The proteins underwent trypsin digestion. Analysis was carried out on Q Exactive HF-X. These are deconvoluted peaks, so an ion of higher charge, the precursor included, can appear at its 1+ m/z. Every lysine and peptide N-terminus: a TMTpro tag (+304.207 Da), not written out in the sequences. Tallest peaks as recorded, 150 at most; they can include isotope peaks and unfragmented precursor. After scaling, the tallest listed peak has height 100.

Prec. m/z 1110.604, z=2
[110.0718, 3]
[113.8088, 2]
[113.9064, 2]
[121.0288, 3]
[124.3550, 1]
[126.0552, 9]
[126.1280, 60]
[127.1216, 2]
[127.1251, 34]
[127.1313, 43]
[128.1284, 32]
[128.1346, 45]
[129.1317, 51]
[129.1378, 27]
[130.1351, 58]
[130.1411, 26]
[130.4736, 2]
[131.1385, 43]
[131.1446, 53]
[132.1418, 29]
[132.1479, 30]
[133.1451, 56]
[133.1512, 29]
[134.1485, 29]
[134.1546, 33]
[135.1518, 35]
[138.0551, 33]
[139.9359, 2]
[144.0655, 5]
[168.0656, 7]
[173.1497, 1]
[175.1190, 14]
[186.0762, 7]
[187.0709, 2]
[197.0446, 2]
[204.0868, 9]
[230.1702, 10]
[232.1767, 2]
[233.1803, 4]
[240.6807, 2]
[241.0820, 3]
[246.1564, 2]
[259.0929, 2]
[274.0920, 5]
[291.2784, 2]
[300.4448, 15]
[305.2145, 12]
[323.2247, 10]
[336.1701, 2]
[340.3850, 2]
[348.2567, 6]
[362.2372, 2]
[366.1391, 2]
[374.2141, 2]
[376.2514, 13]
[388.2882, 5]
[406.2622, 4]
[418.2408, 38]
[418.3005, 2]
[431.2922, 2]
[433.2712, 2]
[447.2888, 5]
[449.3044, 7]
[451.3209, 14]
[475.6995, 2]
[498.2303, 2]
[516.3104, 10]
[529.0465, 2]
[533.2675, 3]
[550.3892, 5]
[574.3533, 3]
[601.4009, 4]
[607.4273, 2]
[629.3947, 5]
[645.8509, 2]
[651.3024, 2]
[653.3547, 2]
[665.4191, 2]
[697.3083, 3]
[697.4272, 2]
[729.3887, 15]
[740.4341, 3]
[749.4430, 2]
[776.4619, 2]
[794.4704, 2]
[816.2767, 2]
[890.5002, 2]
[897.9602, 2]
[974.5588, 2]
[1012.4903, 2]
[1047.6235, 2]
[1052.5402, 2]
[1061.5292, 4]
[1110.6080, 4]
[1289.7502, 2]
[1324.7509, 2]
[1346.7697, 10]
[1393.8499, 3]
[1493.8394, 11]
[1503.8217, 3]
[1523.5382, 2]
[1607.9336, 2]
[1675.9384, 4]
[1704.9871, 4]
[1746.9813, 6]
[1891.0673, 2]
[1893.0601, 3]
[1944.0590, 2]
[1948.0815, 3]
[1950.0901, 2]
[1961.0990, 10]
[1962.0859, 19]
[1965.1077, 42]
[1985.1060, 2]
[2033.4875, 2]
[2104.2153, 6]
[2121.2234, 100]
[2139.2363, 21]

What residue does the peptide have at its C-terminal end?
R = arginine.

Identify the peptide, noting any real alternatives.
AAS(ph)IFGGAKPVDTAAR
Match probability: 0.99

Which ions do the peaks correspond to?
175.1190: y1, 246.1564: y2, 418.2408: y4, 533.2675: y5, 729.3887: y7, 1289.7502: y10, 1346.7697: y11, 1493.8394: y12, 376.2514: b1, 447.2888: b2, 1675.9384: y14-H3PO4, 1746.9813: y15-H3PO4, 516.3104: b3-H3PO4, 629.3947: b4-H3PO4, 776.4619: b5-H3PO4, 890.5002: b7-H3PO4, 1393.8499: b9-H3PO4, 697.4272: b9-H3PO4++, 1704.9871: b12-H3PO4, 974.5588: b15-H3PO4++, 348.2567: a1, 1110.6080: p++, 601.4009: AKP internal, 305.2145: intact tag, 126.1280: reporter ion, 127.1216: reporter ion, 127.1251: reporter ion, 127.1313: reporter ion, 128.1284: reporter ion, 128.1346: reporter ion, 129.1317: reporter ion, 129.1378: reporter ion, 130.1351: reporter ion, 130.1411: reporter ion, 131.1385: reporter ion, 131.1446: reporter ion, 132.1418: reporter ion, 132.1479: reporter ion, 133.1451: reporter ion, 133.1512: reporter ion, 134.1485: reporter ion, 134.1546: reporter ion, 135.1518: reporter ion

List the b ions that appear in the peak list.
b1 and b2.

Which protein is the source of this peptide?
Eukaryotic translation initiation factor 4B (EIF4B, P23588), residues 357 to 372.